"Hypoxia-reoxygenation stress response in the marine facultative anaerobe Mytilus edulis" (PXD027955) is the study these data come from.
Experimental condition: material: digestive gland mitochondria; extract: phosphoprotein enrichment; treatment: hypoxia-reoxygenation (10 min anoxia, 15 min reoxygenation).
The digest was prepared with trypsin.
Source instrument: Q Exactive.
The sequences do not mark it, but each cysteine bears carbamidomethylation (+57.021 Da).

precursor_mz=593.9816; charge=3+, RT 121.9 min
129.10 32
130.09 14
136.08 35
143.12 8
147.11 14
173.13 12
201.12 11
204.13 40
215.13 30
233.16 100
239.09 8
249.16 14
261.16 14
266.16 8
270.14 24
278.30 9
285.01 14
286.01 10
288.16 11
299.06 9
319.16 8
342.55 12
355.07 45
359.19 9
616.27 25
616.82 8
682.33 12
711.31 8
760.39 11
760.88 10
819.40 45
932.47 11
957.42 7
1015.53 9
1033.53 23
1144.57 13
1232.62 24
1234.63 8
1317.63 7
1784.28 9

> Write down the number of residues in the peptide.
16 residues.

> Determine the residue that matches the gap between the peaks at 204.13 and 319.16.
The residue matching the gap of 115.03 is aspartate (D), residue mass 115.03.

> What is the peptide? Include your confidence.
FISSIAQTIHSYLDGK
Certainty: 99%
Other possibilities: none in contention

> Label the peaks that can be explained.
y1 at 147.11, y2 at 204.13, y3 at 319.16, y6 at 682.33, y7 at 819.40, y8 at 932.47, y9 at 1033.53, y11 at 1232.62, y11^2 at 616.82, y14^2 at 760.39, b2 at 261.16, y1-H2O at 129.10, y1-NH3 at 130.09, y9-H2O at 1015.53, y10-NH3 at 1144.57, a2 at 233.16, int IS-CO at 173.13, int IS at 201.12, int ISS-H2O at 270.14, int ISS at 288.16, int SSIA at 359.19, immonium Y at 136.08

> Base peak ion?
That's a2 at m/z 233.16, in other words the first 2 residues (FI), charge 1+, minus CO.

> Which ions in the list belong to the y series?
y1, y2, y3, y6, y7, y8, y9, y11 and y14.